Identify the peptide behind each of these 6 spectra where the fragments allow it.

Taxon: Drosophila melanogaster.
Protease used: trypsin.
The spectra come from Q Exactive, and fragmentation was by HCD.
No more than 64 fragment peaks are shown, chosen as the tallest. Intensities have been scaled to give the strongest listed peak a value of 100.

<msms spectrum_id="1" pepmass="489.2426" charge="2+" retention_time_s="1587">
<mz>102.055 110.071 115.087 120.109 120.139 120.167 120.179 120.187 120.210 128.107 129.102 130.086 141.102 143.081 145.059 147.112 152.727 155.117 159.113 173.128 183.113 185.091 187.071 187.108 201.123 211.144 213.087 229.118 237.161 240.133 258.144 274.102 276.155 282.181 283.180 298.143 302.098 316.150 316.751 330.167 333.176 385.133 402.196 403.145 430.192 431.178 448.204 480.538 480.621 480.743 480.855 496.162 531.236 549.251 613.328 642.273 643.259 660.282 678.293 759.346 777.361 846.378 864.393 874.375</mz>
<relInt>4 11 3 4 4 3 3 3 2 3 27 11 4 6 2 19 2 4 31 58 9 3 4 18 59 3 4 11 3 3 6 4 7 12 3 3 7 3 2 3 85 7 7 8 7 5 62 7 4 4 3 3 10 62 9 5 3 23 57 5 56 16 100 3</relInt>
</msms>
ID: unknown
Precursor neutral mass: 976.471 Da

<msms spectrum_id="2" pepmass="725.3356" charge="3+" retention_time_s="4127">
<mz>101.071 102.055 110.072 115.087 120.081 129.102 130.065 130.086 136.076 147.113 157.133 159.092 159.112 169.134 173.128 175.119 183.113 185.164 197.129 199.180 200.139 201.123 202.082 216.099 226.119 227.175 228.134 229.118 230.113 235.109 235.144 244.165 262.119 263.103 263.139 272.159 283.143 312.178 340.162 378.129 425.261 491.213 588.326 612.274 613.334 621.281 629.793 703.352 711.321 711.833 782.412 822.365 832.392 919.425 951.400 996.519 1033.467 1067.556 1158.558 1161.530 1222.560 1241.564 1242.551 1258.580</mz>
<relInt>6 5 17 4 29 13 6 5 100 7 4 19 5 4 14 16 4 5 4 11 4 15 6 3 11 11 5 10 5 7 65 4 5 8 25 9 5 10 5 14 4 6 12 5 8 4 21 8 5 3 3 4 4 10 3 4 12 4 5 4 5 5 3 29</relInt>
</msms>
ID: unidentified
Precursor neutral mass: 2172.985 Da

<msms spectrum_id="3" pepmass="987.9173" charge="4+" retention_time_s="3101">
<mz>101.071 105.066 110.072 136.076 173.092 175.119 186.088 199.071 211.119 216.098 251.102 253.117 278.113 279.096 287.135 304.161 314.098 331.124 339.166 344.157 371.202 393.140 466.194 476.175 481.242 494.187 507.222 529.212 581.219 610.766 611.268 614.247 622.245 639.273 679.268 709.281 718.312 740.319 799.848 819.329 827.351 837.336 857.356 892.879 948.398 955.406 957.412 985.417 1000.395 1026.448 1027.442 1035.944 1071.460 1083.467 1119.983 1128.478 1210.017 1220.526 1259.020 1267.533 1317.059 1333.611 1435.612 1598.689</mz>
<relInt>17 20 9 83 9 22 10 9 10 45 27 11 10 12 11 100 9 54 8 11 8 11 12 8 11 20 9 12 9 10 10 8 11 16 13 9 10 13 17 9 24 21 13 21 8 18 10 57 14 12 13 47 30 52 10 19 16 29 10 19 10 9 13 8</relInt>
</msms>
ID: none found
Precursor neutral mass: 3947.640 Da

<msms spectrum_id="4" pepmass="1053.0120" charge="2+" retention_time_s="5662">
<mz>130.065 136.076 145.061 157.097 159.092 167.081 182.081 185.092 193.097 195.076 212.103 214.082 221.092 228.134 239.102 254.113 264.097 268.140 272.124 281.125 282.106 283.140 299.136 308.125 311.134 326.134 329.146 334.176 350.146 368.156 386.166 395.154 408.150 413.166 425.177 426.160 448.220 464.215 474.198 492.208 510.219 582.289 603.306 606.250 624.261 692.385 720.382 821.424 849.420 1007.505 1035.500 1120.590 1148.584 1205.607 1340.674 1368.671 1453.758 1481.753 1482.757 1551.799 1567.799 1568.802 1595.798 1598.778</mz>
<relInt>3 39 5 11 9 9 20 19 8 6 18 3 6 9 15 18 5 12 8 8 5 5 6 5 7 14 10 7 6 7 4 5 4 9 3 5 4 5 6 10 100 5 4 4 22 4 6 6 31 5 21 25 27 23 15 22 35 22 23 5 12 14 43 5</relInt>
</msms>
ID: no peptide assigned
Precursor neutral mass: 2104.009 Da

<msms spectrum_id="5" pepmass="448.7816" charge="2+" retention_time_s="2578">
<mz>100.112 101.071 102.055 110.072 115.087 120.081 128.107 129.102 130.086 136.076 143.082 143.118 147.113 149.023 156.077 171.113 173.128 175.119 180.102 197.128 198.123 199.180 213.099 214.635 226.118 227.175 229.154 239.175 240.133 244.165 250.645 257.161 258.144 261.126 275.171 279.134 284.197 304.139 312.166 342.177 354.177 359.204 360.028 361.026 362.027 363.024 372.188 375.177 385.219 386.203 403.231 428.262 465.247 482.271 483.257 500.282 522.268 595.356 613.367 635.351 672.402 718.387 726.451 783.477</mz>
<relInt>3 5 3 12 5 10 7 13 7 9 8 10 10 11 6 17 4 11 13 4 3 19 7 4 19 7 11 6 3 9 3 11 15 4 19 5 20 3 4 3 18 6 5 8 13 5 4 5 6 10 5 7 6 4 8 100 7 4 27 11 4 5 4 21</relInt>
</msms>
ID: IIGIPEVR [speculative, 25%] / IIGPIEVR [speculative, 25%]
Precursor neutral mass: 895.549 Da
Ion assignments under the best match: 175.119 (y1 +R), 403.231 (y3 +EV), 500.282 (y4 +P), 250.645 (y4++), 613.367 (y5 +I), 783.477 (y7 +IG), 227.175 (b2 +II), 284.197 (b3 +G), 257.161 (y2-NH3), 385.219 (y3-H2O), 386.203 (y3-NH3), 482.271 (y4-H2O), 483.257 (y4-NH3), 595.356 (y5-H2O), 199.180 (a2), 143.118 (int(IG-CO)), 171.113 (int(IG)), 102.055 (immonium E)

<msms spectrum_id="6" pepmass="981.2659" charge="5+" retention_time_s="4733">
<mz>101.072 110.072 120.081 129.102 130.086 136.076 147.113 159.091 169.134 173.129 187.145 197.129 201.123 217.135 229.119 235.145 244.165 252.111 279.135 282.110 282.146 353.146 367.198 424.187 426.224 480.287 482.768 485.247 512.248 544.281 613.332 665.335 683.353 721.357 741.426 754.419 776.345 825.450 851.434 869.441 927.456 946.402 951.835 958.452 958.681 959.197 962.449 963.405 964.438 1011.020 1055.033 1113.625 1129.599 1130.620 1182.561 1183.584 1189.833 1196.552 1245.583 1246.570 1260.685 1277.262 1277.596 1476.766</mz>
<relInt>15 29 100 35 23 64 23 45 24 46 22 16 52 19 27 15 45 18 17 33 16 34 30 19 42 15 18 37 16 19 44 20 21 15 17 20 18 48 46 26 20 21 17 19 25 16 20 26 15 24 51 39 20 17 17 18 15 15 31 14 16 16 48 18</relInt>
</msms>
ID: unidentified
Precursor neutral mass: 4901.293 Da